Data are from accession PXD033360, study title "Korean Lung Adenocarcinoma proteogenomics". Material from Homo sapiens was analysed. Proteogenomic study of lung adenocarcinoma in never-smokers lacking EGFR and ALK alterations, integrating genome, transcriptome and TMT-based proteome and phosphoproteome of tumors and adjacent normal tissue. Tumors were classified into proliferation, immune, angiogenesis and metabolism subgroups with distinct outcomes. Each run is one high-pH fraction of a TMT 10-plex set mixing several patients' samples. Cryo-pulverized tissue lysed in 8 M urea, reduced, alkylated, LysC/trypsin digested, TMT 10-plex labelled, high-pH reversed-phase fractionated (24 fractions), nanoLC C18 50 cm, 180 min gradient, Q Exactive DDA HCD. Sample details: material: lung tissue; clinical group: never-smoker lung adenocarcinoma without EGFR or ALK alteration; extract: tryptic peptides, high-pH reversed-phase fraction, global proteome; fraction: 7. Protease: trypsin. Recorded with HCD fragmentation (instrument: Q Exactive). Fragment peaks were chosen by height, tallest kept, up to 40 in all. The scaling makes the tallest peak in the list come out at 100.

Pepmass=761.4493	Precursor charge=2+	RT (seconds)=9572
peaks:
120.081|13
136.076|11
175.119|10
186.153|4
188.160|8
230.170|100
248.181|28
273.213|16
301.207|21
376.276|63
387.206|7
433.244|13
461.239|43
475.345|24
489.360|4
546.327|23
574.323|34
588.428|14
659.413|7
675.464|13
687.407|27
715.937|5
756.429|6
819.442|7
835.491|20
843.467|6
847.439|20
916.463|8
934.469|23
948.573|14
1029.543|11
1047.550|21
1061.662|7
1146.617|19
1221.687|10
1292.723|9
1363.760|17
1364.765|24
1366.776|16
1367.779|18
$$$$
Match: [TMT6plex]-AC[Carbamidomethyl]LLC[Carbamidomethyl]SLVK[TMT6plex] - high
PTMs: a TMT 6/10/11-plex tag on the N-terminus, carbamidomethylation on C2, carbamidomethylation on C5 and a TMT 6/10/11-plex tag on K9
Molecular formula: C61[13C]8H122N14[15N]2O17S2
Calculated monoisotopic mass: 1520.8824 Da
Precursor mass error: +1.1 ppm
Intensity explained: 76%
Bond coverage: 8 of 8
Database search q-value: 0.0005
Observed mass: 1520.884 Da
Residues whose order the peaks leave open: none
Ions assigned:
230.170  tag ion
376.276  y1
461.239  b2
574.323  b3
687.407  b4
475.345  y2
546.327  a3
934.469  b6
1047.550  b7
301.207  b1
847.439  b5
835.491  y5
1146.617  b8
273.213  a1
588.428  y3
948.573  y6
433.244  a2
675.464  y4
1029.543  b7-H2O
1221.687  y8
916.463  b6-H2O
659.413  a4
1061.662  y7
819.442  a5
387.206  C[Carbamidomethyl]LL internal